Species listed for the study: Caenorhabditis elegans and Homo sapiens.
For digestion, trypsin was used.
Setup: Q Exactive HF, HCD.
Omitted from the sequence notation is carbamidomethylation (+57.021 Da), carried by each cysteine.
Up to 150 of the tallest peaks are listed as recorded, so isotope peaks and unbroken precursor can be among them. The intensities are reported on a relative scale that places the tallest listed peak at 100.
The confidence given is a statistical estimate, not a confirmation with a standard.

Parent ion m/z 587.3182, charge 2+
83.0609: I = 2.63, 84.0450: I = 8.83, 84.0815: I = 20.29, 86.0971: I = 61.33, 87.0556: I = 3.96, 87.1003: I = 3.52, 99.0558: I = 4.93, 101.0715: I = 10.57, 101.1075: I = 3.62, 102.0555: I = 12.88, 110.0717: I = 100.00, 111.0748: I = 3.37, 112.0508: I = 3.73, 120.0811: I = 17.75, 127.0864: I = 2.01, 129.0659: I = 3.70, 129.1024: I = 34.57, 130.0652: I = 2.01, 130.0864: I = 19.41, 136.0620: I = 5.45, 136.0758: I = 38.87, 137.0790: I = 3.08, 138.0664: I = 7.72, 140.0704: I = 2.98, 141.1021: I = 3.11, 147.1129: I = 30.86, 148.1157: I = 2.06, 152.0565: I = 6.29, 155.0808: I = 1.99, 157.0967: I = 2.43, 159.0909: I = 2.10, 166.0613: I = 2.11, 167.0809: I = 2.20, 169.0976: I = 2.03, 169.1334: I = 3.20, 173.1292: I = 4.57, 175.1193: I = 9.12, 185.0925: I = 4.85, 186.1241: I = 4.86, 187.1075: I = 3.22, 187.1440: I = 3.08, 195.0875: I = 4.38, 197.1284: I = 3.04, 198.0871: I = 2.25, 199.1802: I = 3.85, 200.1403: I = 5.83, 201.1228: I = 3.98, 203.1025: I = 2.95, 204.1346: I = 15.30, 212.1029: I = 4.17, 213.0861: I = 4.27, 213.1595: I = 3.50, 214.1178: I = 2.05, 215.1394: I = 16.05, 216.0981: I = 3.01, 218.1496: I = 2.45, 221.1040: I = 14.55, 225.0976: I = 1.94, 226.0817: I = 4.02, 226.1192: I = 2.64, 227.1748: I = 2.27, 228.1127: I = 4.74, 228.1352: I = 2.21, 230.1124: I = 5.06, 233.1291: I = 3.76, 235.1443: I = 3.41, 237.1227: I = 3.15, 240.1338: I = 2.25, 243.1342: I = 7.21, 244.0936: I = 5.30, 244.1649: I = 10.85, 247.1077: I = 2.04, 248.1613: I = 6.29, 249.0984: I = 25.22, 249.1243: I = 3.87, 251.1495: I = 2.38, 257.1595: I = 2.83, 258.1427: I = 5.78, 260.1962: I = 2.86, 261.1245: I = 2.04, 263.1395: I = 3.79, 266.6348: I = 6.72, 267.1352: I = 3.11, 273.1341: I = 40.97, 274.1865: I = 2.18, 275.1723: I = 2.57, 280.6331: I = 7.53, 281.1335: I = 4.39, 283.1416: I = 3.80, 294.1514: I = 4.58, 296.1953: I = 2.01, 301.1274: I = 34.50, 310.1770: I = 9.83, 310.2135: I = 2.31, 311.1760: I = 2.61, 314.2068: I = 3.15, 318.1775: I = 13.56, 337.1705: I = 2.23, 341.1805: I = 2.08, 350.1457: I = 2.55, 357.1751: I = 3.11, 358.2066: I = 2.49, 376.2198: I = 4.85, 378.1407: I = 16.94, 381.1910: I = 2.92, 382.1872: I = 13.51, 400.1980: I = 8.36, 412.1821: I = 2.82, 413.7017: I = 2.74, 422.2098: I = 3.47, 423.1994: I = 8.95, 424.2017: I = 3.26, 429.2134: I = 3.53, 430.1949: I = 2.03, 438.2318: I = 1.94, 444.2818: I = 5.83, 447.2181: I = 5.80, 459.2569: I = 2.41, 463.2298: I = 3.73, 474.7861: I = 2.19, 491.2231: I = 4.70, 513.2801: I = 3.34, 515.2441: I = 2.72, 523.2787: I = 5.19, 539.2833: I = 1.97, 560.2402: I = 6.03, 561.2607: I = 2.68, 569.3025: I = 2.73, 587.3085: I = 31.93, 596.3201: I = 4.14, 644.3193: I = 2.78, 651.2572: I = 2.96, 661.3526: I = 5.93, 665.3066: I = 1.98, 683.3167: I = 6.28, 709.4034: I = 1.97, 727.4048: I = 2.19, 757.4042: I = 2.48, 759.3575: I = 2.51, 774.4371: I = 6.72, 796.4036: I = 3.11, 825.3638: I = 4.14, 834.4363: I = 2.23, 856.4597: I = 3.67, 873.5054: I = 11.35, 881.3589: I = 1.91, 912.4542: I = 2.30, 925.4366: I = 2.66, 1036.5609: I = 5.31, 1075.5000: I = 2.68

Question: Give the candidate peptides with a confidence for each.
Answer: HYVLTLENGK, secure, 99%

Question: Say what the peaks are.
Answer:
- 147.1129: y(1)
- 204.1346: y(2)
- 318.1775: y(3)
- 447.2181: y(4)
- 661.3526: y(6)
- 774.4371: y(7)
- 873.5054: y(8)
- 1036.5609: y(9)
- 301.1274: b(2)
- 400.1980: b(3)
- 513.2801: b(4)
- 856.4597: b(7)
- 129.1024: y(1)-H2O
- 130.0864: y(1)-NH3
- 186.1241: y(2)-H2O
- 187.1075: y(2)-NH3
- 429.2134: y(4)-H2O
- 430.1949: y(4)-NH3
- 644.3193: y(6)-NH3
- 757.4042: y(7)-NH3
- 382.1872: b(3)-H2O
- 596.3201: b(5)-H2O
- 709.4034: b(6)-H2O
- 273.1341: a(2)
- 187.1440: internal LT-CO
- 197.1284: internal LT-H2O
- 213.1595: internal VL
- 215.1394: internal LT
- 216.0981: internal EN-CO
- 226.0817: internal EN-H2O
- 235.1443: internal YV-CO
- 243.1342: internal LE
- 244.0936: internal EN
- 263.1395: internal YV
- 296.1953: internal VLT-H2O
- 314.2068: internal VLT
- 357.1751: internal LEN
- 84.0450: immonium E-H2O
- 84.0815: immonium K-NH3
- 86.0971: immonium L/I
- 87.0556: immonium N
- 101.1075: immonium K
- 102.0555: immonium E
- 110.0717: immonium H
- 136.0758: immonium Y
- 87.1003: immonium L/I M+1
- 111.0748: immonium H M+1
- 137.0790: immonium Y M+1
- 148.1157: y(1) M+1

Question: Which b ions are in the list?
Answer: b2, b3, b4 and b7.

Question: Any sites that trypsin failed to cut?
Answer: None were missed.